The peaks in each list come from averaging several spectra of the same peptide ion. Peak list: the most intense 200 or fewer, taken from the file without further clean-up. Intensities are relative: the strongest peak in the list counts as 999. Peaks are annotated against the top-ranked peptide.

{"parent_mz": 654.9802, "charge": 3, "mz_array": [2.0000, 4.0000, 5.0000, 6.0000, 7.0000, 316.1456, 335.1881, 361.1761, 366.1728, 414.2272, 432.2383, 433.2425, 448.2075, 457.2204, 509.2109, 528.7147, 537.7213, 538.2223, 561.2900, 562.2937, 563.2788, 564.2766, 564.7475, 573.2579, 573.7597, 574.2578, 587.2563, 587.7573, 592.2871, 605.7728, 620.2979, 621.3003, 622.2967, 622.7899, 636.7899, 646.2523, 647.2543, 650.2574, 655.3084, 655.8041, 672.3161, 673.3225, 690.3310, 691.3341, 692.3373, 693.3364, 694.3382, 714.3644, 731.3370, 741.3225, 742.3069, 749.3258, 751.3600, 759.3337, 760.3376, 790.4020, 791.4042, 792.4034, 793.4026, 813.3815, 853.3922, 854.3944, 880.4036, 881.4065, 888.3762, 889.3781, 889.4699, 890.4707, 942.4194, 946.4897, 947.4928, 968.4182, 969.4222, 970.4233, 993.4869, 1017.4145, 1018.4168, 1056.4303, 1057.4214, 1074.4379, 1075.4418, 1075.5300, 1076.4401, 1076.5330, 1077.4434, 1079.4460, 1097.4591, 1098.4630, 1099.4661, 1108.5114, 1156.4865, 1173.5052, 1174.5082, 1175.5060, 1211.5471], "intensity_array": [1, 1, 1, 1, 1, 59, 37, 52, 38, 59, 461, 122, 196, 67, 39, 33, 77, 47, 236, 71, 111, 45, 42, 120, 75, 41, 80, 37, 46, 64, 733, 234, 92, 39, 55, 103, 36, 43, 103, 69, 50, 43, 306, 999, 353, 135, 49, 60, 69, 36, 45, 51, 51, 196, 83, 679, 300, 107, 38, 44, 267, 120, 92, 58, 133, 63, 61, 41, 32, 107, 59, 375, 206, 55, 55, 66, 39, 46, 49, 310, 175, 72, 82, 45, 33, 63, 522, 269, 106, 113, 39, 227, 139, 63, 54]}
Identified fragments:
335.19,y(3)
414.23,y(4)-H2O
432.24,y(4)
433.24,y(4) isotope
509.21,b(9)(2+)
528.71,b(10)-H2O(2+)
537.72,b(10)(2+)
538.22,b(10)(2+) isotope
563.28,y(5)
564.28,y(5) isotope
587.26,b(11)(2+)
587.76,b(11)(2+) isotope
620.30,y(6)
621.30,y(6) isotope
622.30,y(6) 2nd isotope
636.79,b(12)(2+)
646.25,b(6)
647.25,b(6) isotope
691.33,y(7)
692.34,y(7) isotope
693.34,y(7) 2nd isotope
694.34,y(7) 3rd isotope
731.34,a(7)
741.32,b(7)-H2O
742.31,b(7)-NH3
759.33,b(7)
760.34,b(7) isotope
790.40,y(8)
791.40,y(8) isotope
792.40,y(8) 2nd isotope
793.40,y(8) 3rd isotope
888.38,b(8)
889.38,b(8) isotope
889.47,y(9)
890.47,y(9) isotope
946.49,y(10)
947.49,y(10) isotope
1017.41,b(9)
1018.42,b(9) isotope
1056.43,b(10)-H2O
1057.42,b(10)-H2O isotope
1074.44,b(10)
1075.44,b(10) isotope
1075.53,y(11)
1076.44,b(10) 2nd isotope
1076.53,y(11) isotope
1077.44,b(10) 3rd isotope
1156.49,b(11)-NH3
1173.51,b(11)
1174.51,b(11) isotope
1175.51,b(11) 2nd isotope
Best hit: GKNEC[Carbamidomethyl]GIEEGVVAGMPSTK
Match confidence: firm, 99%
Modified residues: carbamidomethylation on C5; Formula: C80H135N23O30S2; Theoretical neutral mass: 1961.9187 Da; Matched intensity: 63%; Backbone bonds with an ion: 11 of 18

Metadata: Sample: Zea mays. Dissociation method: CID.